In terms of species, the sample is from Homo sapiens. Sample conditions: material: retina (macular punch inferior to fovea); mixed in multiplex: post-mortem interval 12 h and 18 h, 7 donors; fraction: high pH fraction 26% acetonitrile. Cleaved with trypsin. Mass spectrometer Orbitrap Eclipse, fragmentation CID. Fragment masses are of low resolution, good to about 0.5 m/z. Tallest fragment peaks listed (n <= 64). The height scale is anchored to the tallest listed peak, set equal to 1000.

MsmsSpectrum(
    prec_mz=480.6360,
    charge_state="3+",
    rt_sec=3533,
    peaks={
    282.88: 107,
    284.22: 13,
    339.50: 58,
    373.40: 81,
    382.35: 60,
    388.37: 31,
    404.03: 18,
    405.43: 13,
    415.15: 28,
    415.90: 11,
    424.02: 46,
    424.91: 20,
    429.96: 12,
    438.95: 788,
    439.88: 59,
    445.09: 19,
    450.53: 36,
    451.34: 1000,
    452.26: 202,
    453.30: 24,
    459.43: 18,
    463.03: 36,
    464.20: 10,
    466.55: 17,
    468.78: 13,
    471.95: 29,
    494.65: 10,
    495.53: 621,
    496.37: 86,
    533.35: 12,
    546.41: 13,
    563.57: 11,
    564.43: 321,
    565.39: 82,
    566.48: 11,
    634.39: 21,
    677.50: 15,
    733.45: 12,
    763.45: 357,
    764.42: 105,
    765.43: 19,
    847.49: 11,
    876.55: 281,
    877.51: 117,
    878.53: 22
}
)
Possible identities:
* [TMTpro]-QMLQALK[TMTpro] 40%
* [TMTpro]-EVTELIK[TMTpro] 5%
More than one sequence is compatible with the scan.
Neutral mass: 1438.886 Da
Matched peaks (best match):
282.88 y(2)++ or b(2)++
373.40 y(4)-H2O++
382.35 y(4)++
438.95 y(5)++ or b(5)++
451.34 y(1)
452.26 y(1) iso1
495.53 b(6)++
564.43 y(2)
565.39 y(2) iso1
763.45 y(4)
764.42 y(4) iso1
876.55 y(5) or b(5)